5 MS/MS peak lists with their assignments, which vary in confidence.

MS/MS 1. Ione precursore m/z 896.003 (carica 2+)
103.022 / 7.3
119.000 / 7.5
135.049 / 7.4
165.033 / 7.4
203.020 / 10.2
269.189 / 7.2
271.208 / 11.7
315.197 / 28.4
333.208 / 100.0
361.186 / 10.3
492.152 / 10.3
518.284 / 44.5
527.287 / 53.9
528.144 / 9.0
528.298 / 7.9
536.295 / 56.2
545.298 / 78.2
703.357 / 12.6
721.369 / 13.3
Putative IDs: no peptide assigned
Precursor neutral mass: 1789.991 Da

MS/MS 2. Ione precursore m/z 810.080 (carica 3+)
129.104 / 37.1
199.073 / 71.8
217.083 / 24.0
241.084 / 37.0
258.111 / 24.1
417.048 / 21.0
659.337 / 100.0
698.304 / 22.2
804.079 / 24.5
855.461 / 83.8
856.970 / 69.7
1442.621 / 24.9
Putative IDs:
1. QEESEIPASVFVKEPVPSAAEGK: 60%
2. anything else: 40%
Precursor neutral mass: 2427.218 Da
Ion assignments: [(129.104, "y1-H2O"), (199.073, "ES-H2O internal"), (217.083, "ES internal"), (241.084, "b2-NH3"), (258.111, "b2"), (659.337, "y7"), (698.304, "b6-H2O"), (804.079, "precursor-H2O³⁺"), (855.461, "y9"), (856.970, "y17²⁺")]

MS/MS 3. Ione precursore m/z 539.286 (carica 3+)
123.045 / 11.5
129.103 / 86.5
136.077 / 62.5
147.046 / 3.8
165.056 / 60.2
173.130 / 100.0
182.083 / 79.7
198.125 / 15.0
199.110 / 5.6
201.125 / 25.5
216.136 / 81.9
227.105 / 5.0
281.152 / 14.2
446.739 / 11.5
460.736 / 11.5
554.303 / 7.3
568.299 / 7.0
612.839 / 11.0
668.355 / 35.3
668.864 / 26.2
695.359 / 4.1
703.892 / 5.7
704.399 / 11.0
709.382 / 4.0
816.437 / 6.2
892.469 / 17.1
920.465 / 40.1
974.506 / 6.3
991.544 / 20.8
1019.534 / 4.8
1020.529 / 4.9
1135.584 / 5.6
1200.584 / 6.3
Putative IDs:
1. SISKPEGTPRGPQVY: 90%
Modified residues: none | Precursor neutral mass: 1614.836 Da | Peptide ends: one end was not made by the enzyme | Residues whose order the peaks leave open: S1-I2, S3-K4, P5-E6, G7-T8, P9-Q13
Ion assignments: [(136.077, "Imm-Y"), (173.130, "a2"), (182.083, "y1"), (198.125, "SK-H2O internal"), (199.110, "TP internal"), (201.125, "b2"), (216.136, "SK internal"), (227.105, "PE internal"), (281.152, "y2"), (668.355, "b13²⁺"), (709.382, "b14-NH3²⁺"), (816.437, "y7"), (974.506, "y9"), (1200.584, "y11")]

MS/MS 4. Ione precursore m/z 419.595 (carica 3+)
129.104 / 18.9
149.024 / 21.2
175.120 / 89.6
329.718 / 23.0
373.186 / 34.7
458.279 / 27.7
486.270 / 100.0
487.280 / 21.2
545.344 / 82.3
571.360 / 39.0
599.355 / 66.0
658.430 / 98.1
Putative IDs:
1. KLATNAAVTVLR: 25%
2. LLVC(+57.02)LLLLSGR: 5%
3. anything else: 70%
Another sequence also explains some of the peaks.
Precursor neutral mass: 1255.763 Da
Ion assignments for the first candidate: [(175.120, "y1"), (329.718, "y6²⁺"), (571.360, "a6"), (599.355, "b6"), (658.430, "y6")]

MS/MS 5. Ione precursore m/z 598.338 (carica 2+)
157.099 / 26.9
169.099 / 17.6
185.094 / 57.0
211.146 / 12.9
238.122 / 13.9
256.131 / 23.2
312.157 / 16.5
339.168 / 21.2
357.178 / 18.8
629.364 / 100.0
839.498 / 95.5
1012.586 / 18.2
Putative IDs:
1. SPATPLPAGSGIK: 90%
Modified residues: none | Protein: Craniofacial development protein 1 (Cfdp1, O88271) | Taxon: Mus musculus | Precursor neutral mass: 1194.661 Da | Peptide ends: one end was not made by the enzyme | Residues whose order the peaks leave open: S1-P2, P5-L6, P7-K13
Ion assignments: [(157.099, "a2"), (169.099, "PA internal"), (185.094, "b2"), (211.146, "PL internal"), (238.122, "b3-H2O"), (256.131, "b3"), (339.168, "b4-H2O"), (357.178, "b4"), (629.364, "y7"), (839.498, "y9")]

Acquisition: organism=Mus musculus. For digestion, trypsin was used. Instrument for these spectra: Q Exactive.